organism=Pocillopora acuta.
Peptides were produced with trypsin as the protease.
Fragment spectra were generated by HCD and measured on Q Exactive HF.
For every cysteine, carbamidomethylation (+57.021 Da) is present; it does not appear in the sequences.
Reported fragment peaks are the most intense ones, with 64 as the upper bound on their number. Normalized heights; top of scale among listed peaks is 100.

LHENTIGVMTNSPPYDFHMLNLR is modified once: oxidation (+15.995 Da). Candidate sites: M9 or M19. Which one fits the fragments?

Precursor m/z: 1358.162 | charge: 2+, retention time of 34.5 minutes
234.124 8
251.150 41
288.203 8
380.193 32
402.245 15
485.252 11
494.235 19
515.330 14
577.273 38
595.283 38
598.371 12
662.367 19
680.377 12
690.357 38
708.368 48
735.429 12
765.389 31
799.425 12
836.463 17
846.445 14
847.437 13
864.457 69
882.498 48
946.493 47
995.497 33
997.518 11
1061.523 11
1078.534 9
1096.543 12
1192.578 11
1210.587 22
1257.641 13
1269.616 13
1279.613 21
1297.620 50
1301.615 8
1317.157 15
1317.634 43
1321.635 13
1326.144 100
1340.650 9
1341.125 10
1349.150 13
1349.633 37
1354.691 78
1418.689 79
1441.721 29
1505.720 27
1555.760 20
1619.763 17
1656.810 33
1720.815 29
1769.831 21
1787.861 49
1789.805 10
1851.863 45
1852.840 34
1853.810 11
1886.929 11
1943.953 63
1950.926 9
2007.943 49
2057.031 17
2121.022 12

ion(s): y7 at 946.493, b12 at 1297.620 and y11 at 1418.689 | fits: M19 | does not fit: M9. The modified site is M19, giving LHENTIGVMTNSPPYDFHM[Oxidation]LNLR.

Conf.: 90%
What each peak is:
288.203	y2 +LR
402.245	y3 +N
515.330	y4 +L
662.367	y5 +M[Oxidation]
799.425	y6 +H
946.493	y7 +F
1061.523	y8 +D
1321.635	y10 +PY
1418.689	y11 +P
1505.720	y12 +S
1619.763	y13 +N
1720.815	y14 +T
1851.863	y15 +M
1950.926	y16 +V
2007.943	y17 +G
2121.022	y18 +I
1301.615	y22++
251.150	b2 +LH
380.193	b3 +E
494.235	b4 +N
595.283	b5 +T
708.368	b6 +I
765.389	b7 +G
864.457	b8 +V
995.497	b9 +M
1096.543	b10 +T
1210.587	b11 +N
1297.620	b12 +S
1769.831	b16
598.371	y5-CH4SO
735.429	y6-CH4SO
882.498	y7-CH4SO
997.518	y8-CH4SO
1257.641	y10-CH4SO
1354.691	y11-CH4SO
1441.721	y12-CH4SO
1555.760	y13-CH4SO
1656.810	y14-CH4SO
1787.861	y15-CH4SO
1886.929	y16-CH4SO
1943.953	y17-CH4SO
2057.031	y18-CH4SO
1269.616	y22-CH4SO++
577.273	b5-H2O
690.357	b6-H2O
846.445	b8-H2O
847.437	b8-NH3
1078.534	b10-H2O
1192.578	b11-H2O
1279.613	b12-H2O
680.377	a6
836.463	a8
1349.150	precursor-H2O++
1349.633	precursor-NH3++